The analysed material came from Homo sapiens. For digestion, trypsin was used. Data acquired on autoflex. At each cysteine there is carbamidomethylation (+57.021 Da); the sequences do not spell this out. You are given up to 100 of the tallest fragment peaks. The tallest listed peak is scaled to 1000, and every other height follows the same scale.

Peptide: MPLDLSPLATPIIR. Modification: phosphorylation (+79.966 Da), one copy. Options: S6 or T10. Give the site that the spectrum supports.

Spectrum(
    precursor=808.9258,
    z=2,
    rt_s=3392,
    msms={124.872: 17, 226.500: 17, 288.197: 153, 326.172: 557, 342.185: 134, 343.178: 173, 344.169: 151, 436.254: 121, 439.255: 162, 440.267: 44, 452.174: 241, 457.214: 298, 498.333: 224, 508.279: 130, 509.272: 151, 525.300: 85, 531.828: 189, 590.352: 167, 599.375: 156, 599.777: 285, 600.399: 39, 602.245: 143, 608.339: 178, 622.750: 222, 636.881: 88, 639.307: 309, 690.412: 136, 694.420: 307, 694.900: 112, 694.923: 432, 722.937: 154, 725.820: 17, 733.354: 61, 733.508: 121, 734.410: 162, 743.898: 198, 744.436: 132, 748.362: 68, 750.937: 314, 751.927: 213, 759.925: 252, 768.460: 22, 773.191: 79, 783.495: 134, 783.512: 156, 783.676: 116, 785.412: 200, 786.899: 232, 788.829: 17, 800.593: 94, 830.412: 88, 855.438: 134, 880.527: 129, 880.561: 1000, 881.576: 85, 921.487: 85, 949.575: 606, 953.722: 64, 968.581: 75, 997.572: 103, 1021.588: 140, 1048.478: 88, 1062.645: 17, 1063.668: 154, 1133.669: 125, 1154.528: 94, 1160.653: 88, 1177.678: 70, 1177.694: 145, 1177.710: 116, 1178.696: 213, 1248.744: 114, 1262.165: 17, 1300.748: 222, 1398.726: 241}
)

S6 bears the modification, and the peptide is MPLDLS[Phospho]PLATPIIR. Ion(s) y7 at 783.512 and y8 at 880.561: match for S6, no match for T10.

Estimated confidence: almost certain
Matched peaks:
880.561	y8
949.575	y9-H3PO4
326.172	internal PLD
694.923	y13-H3PO4^2 13C
694.420	y13-H3PO4^2
457.214	b4
498.333	y4
439.255	internal PLDL
734.410	y13-H2O^2
783.512	y7
1177.694	y11-H3PO4
342.185	b3
1160.653	y10